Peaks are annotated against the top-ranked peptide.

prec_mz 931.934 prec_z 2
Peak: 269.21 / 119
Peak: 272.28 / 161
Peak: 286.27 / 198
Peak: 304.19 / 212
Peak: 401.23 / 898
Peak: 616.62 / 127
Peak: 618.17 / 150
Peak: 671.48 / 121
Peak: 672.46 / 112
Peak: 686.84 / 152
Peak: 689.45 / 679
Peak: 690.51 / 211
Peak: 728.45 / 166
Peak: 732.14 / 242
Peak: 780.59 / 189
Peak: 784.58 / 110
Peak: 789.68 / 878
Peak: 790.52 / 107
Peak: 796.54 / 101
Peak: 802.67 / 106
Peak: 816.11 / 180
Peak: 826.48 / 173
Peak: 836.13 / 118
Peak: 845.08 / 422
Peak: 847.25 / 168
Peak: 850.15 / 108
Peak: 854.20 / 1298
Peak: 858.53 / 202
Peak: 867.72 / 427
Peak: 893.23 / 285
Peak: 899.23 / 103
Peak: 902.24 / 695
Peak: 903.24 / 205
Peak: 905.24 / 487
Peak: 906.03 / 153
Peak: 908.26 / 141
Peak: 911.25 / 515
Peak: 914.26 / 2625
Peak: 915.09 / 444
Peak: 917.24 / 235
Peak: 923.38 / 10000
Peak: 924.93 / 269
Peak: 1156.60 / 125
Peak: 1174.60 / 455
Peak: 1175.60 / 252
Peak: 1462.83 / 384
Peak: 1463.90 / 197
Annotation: 272.28 = y2; 689.45 = y6; 1462.83 = y15; 732.14 = y15++; 789.68 = y16++; 867.72 = y17++; 286.27 = b2; 401.23 = b3; 1174.60 = b12; 845.08 = b17++; 269.21 = b2-NH3; 1156.60 = b12-H2O; 923.38 = p-H2O++; 690.51 = y6 isotope; 1175.60 = b12 isotope; 1463.90 = y15 isotope
Proposed peptides:
  ERDGEVSGSAADSSSRPR [90%]
Modifications: none
Theoretical neutral mass: 1861.8514 Da
Protein: Serine/threonine-protein kinase ROP18 (ROP18, Q2PAY2)
Position in protein: 127-144
Precursor neutral mass: 1861.853 Da

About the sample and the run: Species of origin: Toxoplasma gondii. Peptides were produced with trypsin as the protease. Spectrometer: Orbitrap Eclipse. Fragment tolerance: 0.5 m/z.